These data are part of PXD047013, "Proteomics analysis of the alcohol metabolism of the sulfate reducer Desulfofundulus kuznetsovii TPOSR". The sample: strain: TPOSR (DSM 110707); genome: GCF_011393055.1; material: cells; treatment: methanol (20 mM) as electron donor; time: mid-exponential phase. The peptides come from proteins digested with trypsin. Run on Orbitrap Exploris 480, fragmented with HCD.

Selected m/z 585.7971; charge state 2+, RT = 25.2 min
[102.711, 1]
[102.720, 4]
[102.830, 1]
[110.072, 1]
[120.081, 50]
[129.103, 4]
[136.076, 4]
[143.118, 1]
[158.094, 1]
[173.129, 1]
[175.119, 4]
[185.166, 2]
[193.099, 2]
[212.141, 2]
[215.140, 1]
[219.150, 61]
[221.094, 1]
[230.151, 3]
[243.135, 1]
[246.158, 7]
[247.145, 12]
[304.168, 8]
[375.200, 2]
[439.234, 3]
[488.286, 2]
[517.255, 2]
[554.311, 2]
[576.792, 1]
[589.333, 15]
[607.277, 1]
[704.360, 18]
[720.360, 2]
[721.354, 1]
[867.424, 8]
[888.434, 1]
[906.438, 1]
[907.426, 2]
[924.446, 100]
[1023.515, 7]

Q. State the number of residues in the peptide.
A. It contains 10 residues.

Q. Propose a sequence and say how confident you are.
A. FVGYDTLEAR, probability 0.99

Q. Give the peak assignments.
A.
mz,ion
120.081,imm(F)
136.076,imm(Y)
158.094,y1-NH3
175.119,y1
193.099,internal-GY-CO
215.140,internal-TL
219.150,a2
221.094,internal-GY
243.135,internal-LE
246.158,y2
247.145,b2
304.168,b3
375.200,y3
488.286,y4
576.792,prec-H2O 2+
589.333,y5
704.360,y6
867.424,y7
906.438,y8-H2O
907.426,b8-H2O
924.446,y8
1023.515,y9